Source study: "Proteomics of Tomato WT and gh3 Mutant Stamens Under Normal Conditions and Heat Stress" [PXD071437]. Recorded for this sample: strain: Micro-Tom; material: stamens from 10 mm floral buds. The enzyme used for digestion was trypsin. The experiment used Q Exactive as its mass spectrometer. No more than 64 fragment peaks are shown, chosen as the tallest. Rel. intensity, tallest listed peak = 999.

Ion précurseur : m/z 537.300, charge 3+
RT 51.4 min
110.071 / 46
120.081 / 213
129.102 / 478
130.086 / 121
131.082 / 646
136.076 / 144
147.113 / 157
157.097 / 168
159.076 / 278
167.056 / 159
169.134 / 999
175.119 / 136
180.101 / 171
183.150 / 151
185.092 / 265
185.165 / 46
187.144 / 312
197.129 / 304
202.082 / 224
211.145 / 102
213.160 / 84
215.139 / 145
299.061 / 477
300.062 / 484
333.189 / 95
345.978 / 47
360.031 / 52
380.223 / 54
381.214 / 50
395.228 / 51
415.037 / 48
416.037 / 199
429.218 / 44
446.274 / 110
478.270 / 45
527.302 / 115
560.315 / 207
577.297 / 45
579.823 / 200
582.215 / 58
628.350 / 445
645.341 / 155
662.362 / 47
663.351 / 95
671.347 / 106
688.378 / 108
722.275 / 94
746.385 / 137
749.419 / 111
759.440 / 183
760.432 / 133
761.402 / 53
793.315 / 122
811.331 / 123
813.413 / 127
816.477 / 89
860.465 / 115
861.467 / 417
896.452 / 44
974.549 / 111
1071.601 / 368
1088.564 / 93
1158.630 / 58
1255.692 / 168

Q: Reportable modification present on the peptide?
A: No modifications to list.

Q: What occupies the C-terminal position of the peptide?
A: That is lysine (K).

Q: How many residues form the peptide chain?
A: Number of residues: 15.

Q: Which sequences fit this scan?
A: SAPVPSPLTQDELKK (99%)

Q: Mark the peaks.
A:
m/z 129.102: y1-H2O
m/z 130.086: y1-NH3
m/z 131.082: a2
m/z 147.113: y1
m/z 159.076: b2
m/z 381.214: int PVPS
m/z 395.228: int PSPL
m/z 478.270: int PVPSP
m/z 527.302: y9-H2O++
m/z 579.823: y10++
m/z 628.350: y11++
m/z 749.419: b8
m/z 760.432: y6
m/z 861.467: y7
m/z 974.549: y8
m/z 1071.601: y9
m/z 1158.630: y10
m/z 1255.692: y11

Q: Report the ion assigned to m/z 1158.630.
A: The annotation at m/z 1158.630 is y10, which stands for the last 10 residues (SPLTQDELKK), charge 1+.

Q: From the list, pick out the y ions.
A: y1, y6, y7, y8, y9, y10 and y11.